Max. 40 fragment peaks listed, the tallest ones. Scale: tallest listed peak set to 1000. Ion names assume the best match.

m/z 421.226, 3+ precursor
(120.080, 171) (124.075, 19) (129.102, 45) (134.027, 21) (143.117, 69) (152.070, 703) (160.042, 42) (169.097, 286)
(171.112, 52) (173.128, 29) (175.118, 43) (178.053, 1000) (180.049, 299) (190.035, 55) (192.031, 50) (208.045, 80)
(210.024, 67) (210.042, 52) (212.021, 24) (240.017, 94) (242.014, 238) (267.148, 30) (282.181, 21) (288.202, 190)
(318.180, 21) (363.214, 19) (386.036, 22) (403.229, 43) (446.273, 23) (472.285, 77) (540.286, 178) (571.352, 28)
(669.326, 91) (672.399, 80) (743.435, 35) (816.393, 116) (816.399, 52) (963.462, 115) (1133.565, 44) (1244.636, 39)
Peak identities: 169.097: b2-NH3+; 288.202: y2+; 540.286: y4+; 120.080: imm F; 963.462: y7+; 669.326: y5+; 816.399: y6+; 1133.565: y9+; 175.118: y1+; 403.229: y3+; 446.273: b4+; 318.180: int(GLF); 282.181: b3-NH3+
First choice: KGLFFEHDLR (confidence 0.99)
Monoisotopic mass: 1260.6615 Da | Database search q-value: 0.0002 | Species: Homo sapiens | Measured neutral mass: 1260.656 Da | Stretches of unproven order: G2-L3

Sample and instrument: organism=Homo sapiens. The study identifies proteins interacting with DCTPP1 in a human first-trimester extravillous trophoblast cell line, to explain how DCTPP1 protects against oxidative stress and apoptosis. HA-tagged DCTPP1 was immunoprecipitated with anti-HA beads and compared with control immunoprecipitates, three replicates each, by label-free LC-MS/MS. Recorded for this sample: strain: HTR-8/SVneo; material: cell lysate; treatment: anti-HA immunoprecipitation; extract: anti-HA immunoprecipitate, in-gel tryptic digest. Digest: trypsin. Mass spectrometer: Orbitrap Eclipse. Fragments with a clear isotope pattern were recalculated as singly charged ions.